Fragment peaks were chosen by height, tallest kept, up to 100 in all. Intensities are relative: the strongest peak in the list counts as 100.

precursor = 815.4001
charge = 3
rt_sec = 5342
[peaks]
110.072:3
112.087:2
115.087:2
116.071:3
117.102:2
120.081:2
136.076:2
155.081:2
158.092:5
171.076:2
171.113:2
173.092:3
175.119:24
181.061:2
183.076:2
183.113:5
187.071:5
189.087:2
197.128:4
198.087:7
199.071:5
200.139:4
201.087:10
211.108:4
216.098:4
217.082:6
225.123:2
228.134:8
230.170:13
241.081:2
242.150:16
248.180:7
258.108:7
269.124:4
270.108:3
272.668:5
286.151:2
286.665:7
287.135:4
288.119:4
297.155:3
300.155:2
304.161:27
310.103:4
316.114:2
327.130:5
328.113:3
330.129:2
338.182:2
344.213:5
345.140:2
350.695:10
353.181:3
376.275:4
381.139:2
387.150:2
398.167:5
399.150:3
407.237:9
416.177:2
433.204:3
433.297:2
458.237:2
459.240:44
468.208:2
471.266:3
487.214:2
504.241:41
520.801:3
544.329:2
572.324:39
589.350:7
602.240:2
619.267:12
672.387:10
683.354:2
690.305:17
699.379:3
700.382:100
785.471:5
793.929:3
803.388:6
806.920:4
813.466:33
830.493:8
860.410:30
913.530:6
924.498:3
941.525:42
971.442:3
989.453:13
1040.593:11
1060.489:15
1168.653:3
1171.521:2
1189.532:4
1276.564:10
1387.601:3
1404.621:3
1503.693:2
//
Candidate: [+229.1629]-NDLQLQVQSEAEGLADAEER
ID confidence: 99%
Modifications: a TMT 6/10/11-plex tag on the N-terminus; Monoisotopic mass: 2443.2030 Da; Explained intensity: 82%; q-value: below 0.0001
Annotated peaks: 112.087 [imm R-NH3], 158.092 [y1-NH3], 171.113 [internal GL], 173.092 [internal EA-CO], 175.119 [y1], 183.076 [internal EA-H2O], 187.071 [internal EG], 189.087 [internal SE-CO], 198.087 [internal QS-H2O], 199.071 [internal SE-H2O], 200.139 [internal QV-CO], 201.087 [internal EA], 216.098 [internal QS], 217.082 [internal SE], 228.134 [internal QV], 230.170 [cleaved tag], 242.150 [internal LQ], 258.108 [internal AEG], 270.108 [internal SEA-H2O], 286.151 [y2-H2O], 287.135 [y2-NH3], 288.119 [internal SEA], 300.155 [internal EGL], 304.161 [y2], 316.114 [internal DAE], 327.130 [internal QSE-H2O], 330.129 [internal EAE], 344.213 [b1], 345.140 [internal QSE], 387.150 [internal EAEG], 416.177 [y3-NH3], 433.204 [y3], 459.240 [b2], 487.214 [y4-NH3], 504.241 [y4], 544.329 [a3], 572.324 [b3], 602.240 [y5-NH3], 619.267 [y5], 672.387 [a4], 683.354 [b4-NH3], 690.305 [y6], 700.382 [b4], 785.471 [a5], 803.388 [y7], 813.466 [b5], 860.410 [y8], 913.530 [a6], 924.498 [b6-NH3], 941.525 [b6], 971.442 [y9-H2O], 989.453 [y9], 1040.593 [b7], 1060.489 [y10], 1168.653 [b8], 1171.521 [y11-H2O], 1189.532 [y11], 1276.564 [y12], 1387.601 [y13-NH3], 1404.621 [y13], 1503.693 [y14]

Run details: Organism: Equus caballus. Snap-frozen gluteus medius lysed in RIPA with protease inhibitors, FASP trypsin digestion, TMT11 labelling, fractionation, 125 min PepMap RSLC nanoLC, Q Exactive HF-X, top-20 HCD (120k MS1, 45k MS2). Experimental condition: strain: Thoroughbred; material: gluteus medius muscle; mixed groups: 5 RER-susceptible and 5 control horses in one TMT11 multiplex. Digested with trypsin.